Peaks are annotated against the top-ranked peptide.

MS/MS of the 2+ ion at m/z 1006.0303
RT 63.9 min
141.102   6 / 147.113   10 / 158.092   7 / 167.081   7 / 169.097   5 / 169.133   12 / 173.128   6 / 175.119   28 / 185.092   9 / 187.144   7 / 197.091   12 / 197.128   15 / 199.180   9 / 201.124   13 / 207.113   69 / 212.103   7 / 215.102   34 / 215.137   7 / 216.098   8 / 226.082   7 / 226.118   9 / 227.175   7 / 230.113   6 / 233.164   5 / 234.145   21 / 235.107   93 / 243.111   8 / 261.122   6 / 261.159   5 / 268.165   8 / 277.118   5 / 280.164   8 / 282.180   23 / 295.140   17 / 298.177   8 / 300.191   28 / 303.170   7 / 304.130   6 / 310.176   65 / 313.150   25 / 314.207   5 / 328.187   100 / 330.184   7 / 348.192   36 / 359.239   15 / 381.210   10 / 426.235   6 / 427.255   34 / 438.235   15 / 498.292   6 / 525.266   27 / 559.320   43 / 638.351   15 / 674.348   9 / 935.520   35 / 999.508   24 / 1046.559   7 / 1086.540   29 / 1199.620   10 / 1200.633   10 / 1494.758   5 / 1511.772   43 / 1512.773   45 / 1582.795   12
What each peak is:
147.11	y1
234.15	y2
381.21	y3
438.24	y4
525.27	y5
638.35	y6
935.52	y9
235.11	b2
348.19	b3
1046.56	y10-NH3
330.18	b3-H2O
207.11	a2
280.16	int PSL-H2O
295.14	int QPS-H2O
298.18	int PSL
313.15	int QPS
314.21	int LLS
426.24	int QPSL
498.29	int PSLLS
Assignment: SFLLSGTQNQPSLLSGFSK
Conf.: 99%
Formula: C90H143N23O29; Share of listed intensity explained: 36%; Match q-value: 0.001; Measured neutral mass: 2010.046 Da; Specificity: one end was not made by the enzyme; Order not shown by the fragments: S1-F2, L4-Q10, P11-L13

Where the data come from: Proteins were subjected to digestion with trypsin. Fragmentation: HCD.